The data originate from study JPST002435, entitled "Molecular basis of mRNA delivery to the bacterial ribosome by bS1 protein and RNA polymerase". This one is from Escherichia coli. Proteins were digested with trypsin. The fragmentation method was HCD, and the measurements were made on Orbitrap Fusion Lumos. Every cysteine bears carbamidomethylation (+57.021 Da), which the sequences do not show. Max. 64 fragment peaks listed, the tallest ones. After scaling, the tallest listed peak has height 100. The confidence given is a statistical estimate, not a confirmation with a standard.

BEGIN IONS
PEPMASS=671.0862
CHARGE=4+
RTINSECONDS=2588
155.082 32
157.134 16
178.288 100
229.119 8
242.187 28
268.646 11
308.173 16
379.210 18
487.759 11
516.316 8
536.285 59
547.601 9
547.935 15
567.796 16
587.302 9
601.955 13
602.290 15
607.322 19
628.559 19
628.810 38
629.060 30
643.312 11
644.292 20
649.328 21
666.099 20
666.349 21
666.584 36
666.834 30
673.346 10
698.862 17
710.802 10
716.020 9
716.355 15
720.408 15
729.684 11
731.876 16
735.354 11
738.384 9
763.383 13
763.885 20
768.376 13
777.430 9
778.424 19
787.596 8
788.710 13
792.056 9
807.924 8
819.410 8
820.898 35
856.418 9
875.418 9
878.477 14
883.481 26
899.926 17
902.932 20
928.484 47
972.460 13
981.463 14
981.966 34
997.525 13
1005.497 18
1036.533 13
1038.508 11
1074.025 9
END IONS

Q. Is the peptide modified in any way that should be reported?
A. None.

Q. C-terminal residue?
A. R (arginine).

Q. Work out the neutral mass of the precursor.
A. Taking the proton mass 1.00728 off the m/z and then multiplying by 4 gives 2680.316 Da.

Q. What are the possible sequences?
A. LGHAVELGTYDEVYHNPLHPYTR (confidence 99%)

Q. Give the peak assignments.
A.
internal VE: 229.119
y4++: 268.646
b3: 308.173
b4: 379.210
y4: 536.285
y13+++: 547.601
y13+++ iso1: 547.935
y9++: 567.796
y14+++: 601.955
y14+++ iso1: 602.290
b6: 607.322
y21++++: 628.559
y21++++ iso1: 628.810
y21++++ iso2: 629.060
b12++: 643.312
y10++: 649.328
parent-H2O++++: 666.584
parent-NH3++++: 666.834
y5: 673.346
y11++: 698.862
b19+++: 716.020
b19+++ iso1: 716.355
b7: 720.408
y18+++: 735.354
y12++: 763.383
y12++ iso1: 763.885
y19+++: 768.376
b8: 777.430
y20+++: 792.056
y13++: 820.898
b9: 878.477
y7: 883.481
b16++: 899.926
y16-H2O++: 972.460
y16++: 981.463
y8: 997.525